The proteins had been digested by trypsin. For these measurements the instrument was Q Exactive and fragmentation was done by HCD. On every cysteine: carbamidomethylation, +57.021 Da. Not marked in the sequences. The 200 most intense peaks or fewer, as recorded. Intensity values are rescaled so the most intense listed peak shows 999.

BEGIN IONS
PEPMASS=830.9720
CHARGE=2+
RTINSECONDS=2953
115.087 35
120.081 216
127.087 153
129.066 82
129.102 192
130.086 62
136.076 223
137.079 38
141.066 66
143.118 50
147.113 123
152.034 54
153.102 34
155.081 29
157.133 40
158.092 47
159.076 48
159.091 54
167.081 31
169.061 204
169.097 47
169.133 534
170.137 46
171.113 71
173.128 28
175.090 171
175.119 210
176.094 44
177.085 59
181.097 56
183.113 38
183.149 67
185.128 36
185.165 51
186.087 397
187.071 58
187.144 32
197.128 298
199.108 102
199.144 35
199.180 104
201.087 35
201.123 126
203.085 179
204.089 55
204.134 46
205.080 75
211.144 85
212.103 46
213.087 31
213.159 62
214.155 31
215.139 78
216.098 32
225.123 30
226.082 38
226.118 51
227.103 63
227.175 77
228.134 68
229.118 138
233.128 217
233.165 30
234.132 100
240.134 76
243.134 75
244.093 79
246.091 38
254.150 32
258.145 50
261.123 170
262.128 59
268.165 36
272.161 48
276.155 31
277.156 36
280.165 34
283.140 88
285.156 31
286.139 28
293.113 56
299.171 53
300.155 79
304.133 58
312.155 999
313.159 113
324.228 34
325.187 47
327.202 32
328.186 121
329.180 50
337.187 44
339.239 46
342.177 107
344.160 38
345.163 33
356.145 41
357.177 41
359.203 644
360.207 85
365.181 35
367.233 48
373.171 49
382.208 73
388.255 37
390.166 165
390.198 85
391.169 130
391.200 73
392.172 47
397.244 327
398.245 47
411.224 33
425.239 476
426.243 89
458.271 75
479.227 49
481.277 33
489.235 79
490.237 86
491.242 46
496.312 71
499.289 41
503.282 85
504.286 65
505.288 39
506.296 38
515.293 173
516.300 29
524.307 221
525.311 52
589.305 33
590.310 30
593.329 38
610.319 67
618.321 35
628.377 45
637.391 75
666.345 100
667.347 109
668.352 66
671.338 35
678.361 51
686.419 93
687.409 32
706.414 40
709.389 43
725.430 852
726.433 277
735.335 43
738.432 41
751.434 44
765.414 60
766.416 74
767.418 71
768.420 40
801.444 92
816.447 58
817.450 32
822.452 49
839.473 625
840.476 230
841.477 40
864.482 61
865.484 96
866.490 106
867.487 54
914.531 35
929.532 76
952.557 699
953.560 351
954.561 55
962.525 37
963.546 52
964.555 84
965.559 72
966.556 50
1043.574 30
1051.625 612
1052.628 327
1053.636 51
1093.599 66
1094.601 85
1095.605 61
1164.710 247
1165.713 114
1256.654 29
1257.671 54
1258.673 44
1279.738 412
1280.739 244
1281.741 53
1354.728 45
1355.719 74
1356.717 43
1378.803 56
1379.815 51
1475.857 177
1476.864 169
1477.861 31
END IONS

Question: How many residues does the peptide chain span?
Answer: 16 residues in total.

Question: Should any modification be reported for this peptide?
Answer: Nope.

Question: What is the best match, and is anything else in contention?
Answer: {"GQPVDIVLNPLGVPSR": "99%"}

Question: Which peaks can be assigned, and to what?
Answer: 158.092 [a2], 169.061 [b2-NH3], 175.119 [y1], 186.087 [b2], 254.150 [internal GVP], 268.165 [internal PLG], 283.140 [b3], 312.155 [internal PVD], 313.159 [internal PVD M+1], 325.187 [internal QPV], 327.202 [internal VLN], 328.186 [internal VDI], 342.177 [y3-NH3], 359.203 [y3], 360.207 [y3 M+1], 365.181 [b4-NH3], 367.233 [internal PLGV], 382.208 [b4], 425.239 [internal PVDI], 426.243 [internal PVDI M+1], 458.271 [y4], 479.227 [b5-H2O], 515.293 [y5], 516.300 [y5 M+1], 524.307 [internal PVDIV], 525.311 [internal PVDIV M+1], 610.319 [b6], 628.377 [y6], 637.391 [internal PVDIVL], 709.389 [b7], 725.430 [y7], 726.433 [y7 M+1], 738.432 [y14(2+)], 822.452 [prec-NH3(2+)], 839.473 [y8], 840.476 [y8 M+1], 841.477 [y8 M+2], 952.557 [y9], 953.560 [y9 M+1], 954.561 [y9 M+2], 1051.625 [y10], 1052.628 [y10 M+1], 1053.636 [y10 M+2], 1164.710 [y11], 1165.713 [y11 M+1], 1279.738 [y12], 1280.739 [y12 M+1], 1281.741 [y12 M+2], 1378.803 [y13], 1379.815 [y13 M+1], 1475.857 [y14], 1476.864 [y14 M+1], 1477.861 [y14 M+2]

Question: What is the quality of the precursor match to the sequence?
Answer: We calculate m/z 830.9727, so the error is -0.8 ppm.

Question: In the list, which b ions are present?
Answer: b2, b3, b4, b6 and b7.

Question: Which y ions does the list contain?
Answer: y1, y3, y4, y5, y6, y7, y8, y9, y10, y11, y12, y13 and y14.